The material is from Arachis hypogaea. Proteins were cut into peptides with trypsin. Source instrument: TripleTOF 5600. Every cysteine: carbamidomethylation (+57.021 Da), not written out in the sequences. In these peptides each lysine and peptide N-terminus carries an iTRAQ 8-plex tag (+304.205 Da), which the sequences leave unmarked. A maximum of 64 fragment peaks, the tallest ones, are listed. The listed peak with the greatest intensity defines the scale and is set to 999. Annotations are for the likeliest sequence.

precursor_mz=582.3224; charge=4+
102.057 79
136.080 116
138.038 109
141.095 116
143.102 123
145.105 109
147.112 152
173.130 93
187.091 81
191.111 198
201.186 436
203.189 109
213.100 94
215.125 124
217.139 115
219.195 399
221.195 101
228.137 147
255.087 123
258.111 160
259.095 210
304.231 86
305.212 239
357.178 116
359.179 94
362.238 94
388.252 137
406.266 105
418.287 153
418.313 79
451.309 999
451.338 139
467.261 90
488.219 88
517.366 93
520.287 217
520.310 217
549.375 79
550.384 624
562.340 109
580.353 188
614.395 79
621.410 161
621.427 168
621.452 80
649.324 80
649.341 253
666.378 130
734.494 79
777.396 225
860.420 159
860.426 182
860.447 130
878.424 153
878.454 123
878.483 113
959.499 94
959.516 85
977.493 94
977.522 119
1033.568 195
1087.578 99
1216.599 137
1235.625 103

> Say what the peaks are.
305.212 cleaved tag; 357.178 int VQE; 406.266 b1; 451.309 y1; 488.219 int VQEM; 520.310 b2; 550.384 y2; 621.427 y3; 649.341 b3; 666.378 y9-H2O(2+); 734.494 y4; 777.396 b4; 860.447 b5-H2O; 878.454 b5; 959.516 b6-H2O; 977.522 b6; 1087.578 b7-H2O; 1216.599 b8-H2O

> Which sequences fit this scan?
TNEQTVQEMLNLAVK (secure)